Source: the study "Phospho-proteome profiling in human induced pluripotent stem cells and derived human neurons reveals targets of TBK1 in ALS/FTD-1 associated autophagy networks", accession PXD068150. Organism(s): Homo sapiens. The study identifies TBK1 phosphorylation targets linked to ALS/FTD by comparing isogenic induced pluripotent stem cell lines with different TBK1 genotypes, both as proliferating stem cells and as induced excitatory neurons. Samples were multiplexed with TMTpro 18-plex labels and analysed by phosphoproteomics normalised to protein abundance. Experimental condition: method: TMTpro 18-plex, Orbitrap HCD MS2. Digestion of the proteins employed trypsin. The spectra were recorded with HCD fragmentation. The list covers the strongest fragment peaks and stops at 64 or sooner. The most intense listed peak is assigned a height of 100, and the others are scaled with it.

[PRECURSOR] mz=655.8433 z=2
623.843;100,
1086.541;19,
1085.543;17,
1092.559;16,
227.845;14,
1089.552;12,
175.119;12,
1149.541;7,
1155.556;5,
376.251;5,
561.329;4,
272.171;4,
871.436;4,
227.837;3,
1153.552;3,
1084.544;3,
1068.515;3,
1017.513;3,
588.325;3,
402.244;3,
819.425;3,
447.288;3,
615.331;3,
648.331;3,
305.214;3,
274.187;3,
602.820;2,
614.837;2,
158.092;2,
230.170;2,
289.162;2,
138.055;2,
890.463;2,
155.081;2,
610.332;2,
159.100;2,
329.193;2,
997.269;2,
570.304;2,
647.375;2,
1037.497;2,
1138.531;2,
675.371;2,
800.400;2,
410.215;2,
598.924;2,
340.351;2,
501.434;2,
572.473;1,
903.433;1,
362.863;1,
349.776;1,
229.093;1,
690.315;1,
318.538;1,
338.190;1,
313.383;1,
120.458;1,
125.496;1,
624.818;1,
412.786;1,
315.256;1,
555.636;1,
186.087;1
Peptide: [+304.2071]-AANNGSAM[+15.9949]VR - 90%
Modified residues: a TMTpro tag on the N-terminus and oxidation on M8; Elemental formula: C46[13C]7H92N16[15N]2O18S; Theoretical neutral mass: 1309.6733 Da; Precursor error: -1.0 ppm; Bond coverage: 8 of 9; From protein: Enhancer of mRNA-decapping protein 4 (EDC4, Q6P2E9); Location: 151-160; Order taken from the database: G5-S6
Identified fragments: y(1)-NH3 (158.092) | y(1) (175.119) | y(2) (274.187) | whole tag (305.214) | b(1) (376.251) | b(2) (447.288) | b(3) (561.329) | parent-CH4SO(2+) (623.843) | a(4) (647.375) | b(4) (675.371) | y(8)-CH4SO (800.400) | b(6) (819.425) | y(9)-CH4SO (871.436) | b(7) (890.463) | b(8) (1037.497)